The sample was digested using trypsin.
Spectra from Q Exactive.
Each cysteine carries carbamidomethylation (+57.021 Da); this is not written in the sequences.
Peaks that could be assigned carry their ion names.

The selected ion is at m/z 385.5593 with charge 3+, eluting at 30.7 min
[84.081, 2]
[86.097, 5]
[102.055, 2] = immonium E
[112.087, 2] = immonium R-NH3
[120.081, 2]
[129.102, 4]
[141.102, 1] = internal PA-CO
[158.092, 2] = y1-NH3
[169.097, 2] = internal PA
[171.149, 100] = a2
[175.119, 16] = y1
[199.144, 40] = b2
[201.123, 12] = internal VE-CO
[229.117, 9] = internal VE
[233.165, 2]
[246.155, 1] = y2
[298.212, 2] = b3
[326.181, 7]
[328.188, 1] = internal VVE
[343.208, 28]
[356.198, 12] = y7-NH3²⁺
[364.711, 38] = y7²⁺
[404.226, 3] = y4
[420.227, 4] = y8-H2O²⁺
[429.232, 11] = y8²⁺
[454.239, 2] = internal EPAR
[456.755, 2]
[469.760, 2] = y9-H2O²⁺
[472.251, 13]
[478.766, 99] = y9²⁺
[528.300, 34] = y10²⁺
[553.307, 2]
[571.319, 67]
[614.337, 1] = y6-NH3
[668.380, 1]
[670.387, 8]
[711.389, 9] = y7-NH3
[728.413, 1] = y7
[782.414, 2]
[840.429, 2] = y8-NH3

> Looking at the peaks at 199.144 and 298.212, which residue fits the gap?
Between the peaks lies a gap of 99.068, matching valine (V), for which the residue mass is 99.068.

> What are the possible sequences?
- VVVEPARGTAR (high, 99%)

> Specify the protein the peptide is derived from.
Serine-arginine protein 55 (B52, P26686), residues 67 to 77.